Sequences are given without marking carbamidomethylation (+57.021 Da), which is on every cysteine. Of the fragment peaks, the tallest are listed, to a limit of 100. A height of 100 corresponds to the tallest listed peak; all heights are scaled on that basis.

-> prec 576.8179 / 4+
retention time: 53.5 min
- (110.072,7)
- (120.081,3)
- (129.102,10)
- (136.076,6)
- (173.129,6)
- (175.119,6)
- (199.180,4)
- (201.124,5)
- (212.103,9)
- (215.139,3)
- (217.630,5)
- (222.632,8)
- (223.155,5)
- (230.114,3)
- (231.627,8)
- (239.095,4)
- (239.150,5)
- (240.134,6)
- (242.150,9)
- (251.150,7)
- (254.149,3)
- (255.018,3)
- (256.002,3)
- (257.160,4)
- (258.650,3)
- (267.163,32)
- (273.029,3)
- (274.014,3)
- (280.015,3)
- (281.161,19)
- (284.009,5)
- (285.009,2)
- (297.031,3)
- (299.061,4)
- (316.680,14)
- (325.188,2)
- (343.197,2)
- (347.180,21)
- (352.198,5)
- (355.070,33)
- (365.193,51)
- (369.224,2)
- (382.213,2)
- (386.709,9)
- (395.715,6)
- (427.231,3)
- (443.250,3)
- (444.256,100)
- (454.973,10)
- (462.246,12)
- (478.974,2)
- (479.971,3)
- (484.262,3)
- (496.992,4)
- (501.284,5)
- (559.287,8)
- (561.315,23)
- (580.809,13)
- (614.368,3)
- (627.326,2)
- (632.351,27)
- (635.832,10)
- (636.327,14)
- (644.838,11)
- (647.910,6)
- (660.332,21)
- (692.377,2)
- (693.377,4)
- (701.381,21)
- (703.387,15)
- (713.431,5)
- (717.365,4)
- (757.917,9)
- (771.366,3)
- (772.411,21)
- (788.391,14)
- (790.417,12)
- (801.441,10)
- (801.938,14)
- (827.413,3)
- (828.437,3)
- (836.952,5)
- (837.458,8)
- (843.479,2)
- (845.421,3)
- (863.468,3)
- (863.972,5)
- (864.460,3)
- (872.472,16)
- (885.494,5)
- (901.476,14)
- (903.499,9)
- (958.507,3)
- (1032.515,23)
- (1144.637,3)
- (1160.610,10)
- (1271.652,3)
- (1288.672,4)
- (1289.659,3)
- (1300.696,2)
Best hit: HINPVAASLIQKMLQTDPTAR
Est. probability: 99%
Alternatives: nothing close
Modifications: none; Elemental formula: C100H170N30O30S; Precursor error: +0.2 ppm; Matched intensity: 76%; Source protein: Serine/threonine-protein kinase PLK1 (PLK1, P53350); Location: 273-293; Organism: Homo sapiens; Measured neutral mass: 2303.242 Da; Order taken from the database: H1-I2, P18-A20
Ion assignments: 444.256 -> y4; 365.193 -> b3; 632.351 -> b6; 561.315 -> b5; 1032.515 -> y9; 701.381 -> y12++; 660.332 -> y6; 347.180 -> b3-H2O; 772.411 -> b8-H2O; 281.161 -> b5++; 872.472 -> y16++; 703.387 -> b7; 788.391 -> y7; 316.680 -> b6++; 636.327 -> y11-NH3++; 801.938 -> y14++ isotope; 901.476 -> y8; 580.809 -> y10++; 462.246 -> b4; 790.417 -> b8; 644.838 -> y11++; 801.441 -> y14++; 635.832 -> y11-H2O++; 1160.610 -> y10; 757.917 -> y13++; 903.499 -> b9; 212.103 -> int(NP); 242.150 -> int(IQ); 386.709 -> b8-H2O++; 231.627 -> b4++; 559.287 -> y5; 837.458 -> y15++ isotope; 222.632 -> y4++; 251.150 -> b2; 110.072 -> immonium H; 395.715 -> b8++; 175.119 -> y1; 173.129 -> int(SL-CO); 501.284 -> int(IQKM); 836.952 -> y15++; 201.124 -> int(SL); 885.494 -> b9-H2O; 352.198 -> b7++; 223.155 -> a2; 863.972 -> y16-H2O++ isotope; 1288.672 -> y11; 257.160 -> int(QK); 1144.637 -> b11; 828.437 -> y15-NH3++; 443.250 -> b9-H2O++; 771.366 -> y7-NH3; 427.231 -> y4-NH3; 1271.652 -> y11-NH3; 863.468 -> y16-H2O++; 230.114 -> int(QT); 692.377 -> y12-H2O++; 343.197 -> int(LQT); 325.188 -> int(INP)

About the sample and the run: Sample from Homo sapiens. Cleaved with trypsin. Fragmented by HCD.